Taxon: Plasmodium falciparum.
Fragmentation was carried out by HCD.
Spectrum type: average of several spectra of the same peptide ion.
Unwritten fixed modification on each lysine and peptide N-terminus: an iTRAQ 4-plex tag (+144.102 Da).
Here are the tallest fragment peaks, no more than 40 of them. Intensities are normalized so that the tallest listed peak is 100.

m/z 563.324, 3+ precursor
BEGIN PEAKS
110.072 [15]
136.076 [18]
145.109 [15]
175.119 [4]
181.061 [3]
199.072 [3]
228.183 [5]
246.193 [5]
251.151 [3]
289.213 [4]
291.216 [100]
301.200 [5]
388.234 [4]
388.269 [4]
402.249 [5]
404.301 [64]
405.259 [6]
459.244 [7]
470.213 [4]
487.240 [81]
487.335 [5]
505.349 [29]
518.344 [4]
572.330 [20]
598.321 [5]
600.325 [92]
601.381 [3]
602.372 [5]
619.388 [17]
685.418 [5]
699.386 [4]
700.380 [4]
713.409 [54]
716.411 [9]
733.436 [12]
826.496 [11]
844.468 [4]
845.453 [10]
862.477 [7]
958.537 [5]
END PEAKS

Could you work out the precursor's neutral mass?
The value is 1686.950 Da, the product of (m/z − 1.00728) and 3.

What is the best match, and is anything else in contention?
{"NNNILLENNTLK": "99%"}

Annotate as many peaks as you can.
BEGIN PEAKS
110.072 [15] unassigned
136.076 [18] unassigned
145.109 [15] tag ion
175.119 [4] unassigned
181.061 [3] unassigned
199.072 [3] unassigned
228.183 [5] unassigned
246.193 [5] unassigned
251.151 [3] unassigned
289.213 [4] unassigned
291.216 [100] y1
301.200 [5] unassigned
388.234 [4] unassigned
388.269 [4] unassigned
402.249 [5] unassigned
404.301 [64] y2
405.259 [6] unassigned
459.244 [7] a3
470.213 [4] b3-NH3
487.240 [81] b3
487.335 [5] y3-H2O
505.349 [29] y3
518.344 [4] unassigned
572.330 [20] a4
598.321 [5] unassigned
600.325 [92] b4
601.381 [3] y4-H2O
602.372 [5] unassigned
619.388 [17] y4
685.418 [5] a5
699.386 [4] unassigned
700.380 [4] unassigned
713.409 [54] b5
716.411 [9] y5-NH3
733.436 [12] y5
826.496 [11] b6
844.468 [4] y6-H2O
845.453 [10] y6-NH3
862.477 [7] y6
958.537 [5] y7-NH3
END PEAKS